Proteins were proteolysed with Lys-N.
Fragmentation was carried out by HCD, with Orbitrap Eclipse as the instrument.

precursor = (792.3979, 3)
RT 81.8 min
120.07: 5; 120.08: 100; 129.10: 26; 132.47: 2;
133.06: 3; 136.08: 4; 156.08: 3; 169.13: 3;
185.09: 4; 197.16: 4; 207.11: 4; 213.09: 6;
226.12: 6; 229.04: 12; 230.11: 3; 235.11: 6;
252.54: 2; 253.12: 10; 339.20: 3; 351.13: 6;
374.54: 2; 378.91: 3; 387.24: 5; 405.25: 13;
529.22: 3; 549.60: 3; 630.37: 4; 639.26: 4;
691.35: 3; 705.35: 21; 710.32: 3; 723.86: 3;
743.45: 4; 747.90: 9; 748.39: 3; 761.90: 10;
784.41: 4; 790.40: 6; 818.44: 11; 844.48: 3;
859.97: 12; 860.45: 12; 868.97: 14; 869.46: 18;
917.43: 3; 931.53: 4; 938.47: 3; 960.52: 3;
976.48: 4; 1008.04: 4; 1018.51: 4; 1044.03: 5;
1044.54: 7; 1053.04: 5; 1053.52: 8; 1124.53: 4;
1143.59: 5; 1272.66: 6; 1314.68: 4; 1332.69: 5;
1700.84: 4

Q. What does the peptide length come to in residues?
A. The peptide is 22 residues long.

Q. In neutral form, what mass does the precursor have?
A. Computed: 2374.172 Da. Method: (m/z − 1.00728) × 3.

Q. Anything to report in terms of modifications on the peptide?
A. No modification to report.

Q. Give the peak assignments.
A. y2 +FS 253.12, y6 639.26, b3 +KYL 405.25, b6 +PGA 630.37, b7 +I 743.45, b9 +TS 931.53, b11 +PD 1143.59, b12 +E 1272.66, b13++ +H 705.35, b14++ +I 761.90, b15++ +L 818.44, b16++ +T 868.97, b19++ +PDS 1018.51, y2-H2O 235.11, b3-H2O 387.24, b16-H2O++ 859.97, b16-NH3++ 860.45, b20-H2O++ 1053.04, b20-NH3++ 1053.52, int. SP 185.09, int. PD 213.09, int. PGA 226.12, int. LPGA 339.20, imm F 120.08, imm Y 136.08

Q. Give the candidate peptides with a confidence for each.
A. KYLPGAITSPDEHILTPDSSFS (confidence 99%)